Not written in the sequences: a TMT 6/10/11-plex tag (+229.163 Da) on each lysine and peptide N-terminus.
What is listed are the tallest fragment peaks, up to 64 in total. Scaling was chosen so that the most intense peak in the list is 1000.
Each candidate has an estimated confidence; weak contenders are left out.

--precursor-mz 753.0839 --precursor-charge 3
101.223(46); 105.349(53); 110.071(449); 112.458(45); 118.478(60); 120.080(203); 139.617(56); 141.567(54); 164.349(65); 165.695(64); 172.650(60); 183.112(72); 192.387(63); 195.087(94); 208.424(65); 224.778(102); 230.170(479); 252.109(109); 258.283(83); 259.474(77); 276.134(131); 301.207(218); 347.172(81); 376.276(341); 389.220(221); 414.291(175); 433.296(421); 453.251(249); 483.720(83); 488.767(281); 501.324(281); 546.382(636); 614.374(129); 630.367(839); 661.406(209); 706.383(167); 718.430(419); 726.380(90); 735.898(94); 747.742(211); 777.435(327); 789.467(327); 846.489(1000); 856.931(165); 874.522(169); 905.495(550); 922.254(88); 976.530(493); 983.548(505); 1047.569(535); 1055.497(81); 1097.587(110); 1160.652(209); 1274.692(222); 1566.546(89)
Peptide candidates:
  ALSEFQAALNHGAGDLGK | 99%
Modifications: only the fixed ones; Formula: C94[13C]8H163N25[15N]2O30; Mass error: +1.3 ppm; Explained intensity: 77%; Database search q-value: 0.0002; Protein: TRPM8 channel associated factor 2 (TCAF2, A0A8C0Q8R1); Position in protein: 417-434; Protein's organism: Canis lupus; Precursor neutral mass: 2256.230 Da; Order not fixed by the main ion series: none
Explained peaks: 846.489 y7; 630.367 b4; 546.382 y3; 905.495 b6; 1047.569 b8; 983.548 y8; 976.530 b7; 230.170 cleaved tag; 110.071 imm H; 433.296 y2; 718.430 y5; 376.276 y1; 777.435 b5; 789.467 y6; 501.324 b3; 1274.692 b10; 301.207 b1; 661.406 y4; 1160.652 b9; 120.080 imm F; 414.291 b2; 706.383 b11^2+; 276.134 int. FQ; 1097.587 y9; 252.109 int. NH; 195.087 int. HG; 726.380 b12-17^2+; 347.172 int. FQA

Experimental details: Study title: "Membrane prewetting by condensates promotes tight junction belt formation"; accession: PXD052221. The sample is from Canis lupus familiaris. Experimental condition: strain: MDCK-II. enzyme=trypsin. Mass spectrometer: Orbitrap Fusion Lumos.